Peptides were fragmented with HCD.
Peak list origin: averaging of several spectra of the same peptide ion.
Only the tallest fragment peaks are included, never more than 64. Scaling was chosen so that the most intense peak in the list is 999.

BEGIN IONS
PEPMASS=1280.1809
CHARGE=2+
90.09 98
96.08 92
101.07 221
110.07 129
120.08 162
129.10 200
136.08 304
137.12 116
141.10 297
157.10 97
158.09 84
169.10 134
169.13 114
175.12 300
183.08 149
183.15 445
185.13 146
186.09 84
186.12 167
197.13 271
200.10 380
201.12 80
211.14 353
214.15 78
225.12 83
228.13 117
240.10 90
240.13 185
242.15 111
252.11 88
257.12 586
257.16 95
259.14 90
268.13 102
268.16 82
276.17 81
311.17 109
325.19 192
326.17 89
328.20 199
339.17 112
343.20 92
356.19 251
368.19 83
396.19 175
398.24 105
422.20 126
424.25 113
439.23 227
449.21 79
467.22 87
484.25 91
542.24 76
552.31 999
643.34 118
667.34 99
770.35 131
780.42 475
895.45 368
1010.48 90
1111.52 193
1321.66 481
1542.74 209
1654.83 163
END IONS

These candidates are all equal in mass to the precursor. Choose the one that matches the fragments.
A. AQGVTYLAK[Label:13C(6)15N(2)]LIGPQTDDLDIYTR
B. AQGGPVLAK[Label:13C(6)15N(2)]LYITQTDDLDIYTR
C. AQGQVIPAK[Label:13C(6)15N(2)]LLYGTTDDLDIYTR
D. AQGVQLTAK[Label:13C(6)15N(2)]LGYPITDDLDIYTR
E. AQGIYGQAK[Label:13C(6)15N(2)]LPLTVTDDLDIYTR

D, which is AQGVQLTAK[Label:13C(6)15N(2)]LGYPITDDLDIYTR. For the b and y ions, the match counts are 12 for A, 11 for B, 12 for C, 15 for D and 11 for E.

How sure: very strong, 99%
Interpreted peaks:
- y1 +R, 175.12
- y2 +T, 276.17
- y3 +Y, 439.23
- y4 +I, 552.31
- y5 +D, 667.34
- y6 +L, 780.42
- y7 +D, 895.45
- y8 +D, 1010.48
- y9 +T, 1111.52
- y11 +PI, 1321.66
- y14 +LGY, 1654.83
- b2 +AQ, 200.10
- b3 +G, 257.12
- b4 +V, 356.19
- b5 +Q, 484.25
- y1-NH3, 158.09
- y2-NH3, 259.14
- y3-NH3, 422.20
- b2-NH3, 183.08
- b3-NH3, 240.10
- b4-NH3, 339.17
- b5-NH3, 467.22
- a4, 328.20
- int GV-CO, 129.10
- int GV, 157.10
- int PI-CO, 183.15
- int QG, 186.09
- int PI, 211.14
- int QL-CO, 214.15
- int VQ, 228.13
- int QL, 242.15
- int QLT-H2O, 325.19
- int QLT, 343.20
- int GVQL, 398.24
- int PITDD, 542.24
- immonium Q, 101.07
- immonium Y, 136.08